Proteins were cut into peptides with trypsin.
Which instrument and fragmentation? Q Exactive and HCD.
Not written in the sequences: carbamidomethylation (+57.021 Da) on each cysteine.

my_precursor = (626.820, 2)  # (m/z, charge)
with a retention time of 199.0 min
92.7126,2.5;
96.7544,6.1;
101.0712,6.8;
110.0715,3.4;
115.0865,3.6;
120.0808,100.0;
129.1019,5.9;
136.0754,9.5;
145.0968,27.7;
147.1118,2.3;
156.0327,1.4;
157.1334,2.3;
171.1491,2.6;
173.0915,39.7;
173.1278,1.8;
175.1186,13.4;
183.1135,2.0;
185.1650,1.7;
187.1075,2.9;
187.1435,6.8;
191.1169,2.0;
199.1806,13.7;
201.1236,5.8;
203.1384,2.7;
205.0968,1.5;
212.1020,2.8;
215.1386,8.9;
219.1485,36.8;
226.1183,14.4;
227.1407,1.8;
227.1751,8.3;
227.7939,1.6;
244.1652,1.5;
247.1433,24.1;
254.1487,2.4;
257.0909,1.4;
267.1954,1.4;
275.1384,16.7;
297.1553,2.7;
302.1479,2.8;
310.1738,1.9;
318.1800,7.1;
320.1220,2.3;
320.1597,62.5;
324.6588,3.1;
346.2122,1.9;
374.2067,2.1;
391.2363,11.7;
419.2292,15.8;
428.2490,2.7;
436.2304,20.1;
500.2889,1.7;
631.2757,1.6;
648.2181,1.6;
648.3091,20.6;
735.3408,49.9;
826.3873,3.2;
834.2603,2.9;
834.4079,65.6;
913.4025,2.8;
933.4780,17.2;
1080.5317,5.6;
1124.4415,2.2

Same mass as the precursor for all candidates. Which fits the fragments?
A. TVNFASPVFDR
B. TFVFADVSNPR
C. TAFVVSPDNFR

Answer: C

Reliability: 99%
Interpreted peaks: {"120.0808": "immonium F", "834.4079": "y(7)", "320.1597": "b(3)", "735.3408": "y(6)", "173.0915": "b(2)", "219.1485": "int(FV-CO)", "145.0968": "a(2)", "247.1433": "int(FV)", "648.3091": "y(5)", "436.2304": "y(3)", "933.4780": "y(8)", "419.2292": "b(4)", "175.1186": "y(1)", "391.2363": "a(4)", "318.1800": "int(AFV)", "324.6588": "y(5)++", "187.1075": "int(VS)", "302.1479": "b(3)-H2O", "346.2122": "int(FVV)", "500.2889": "b(5)-H2O", "631.2757": "y(5)-NH3"}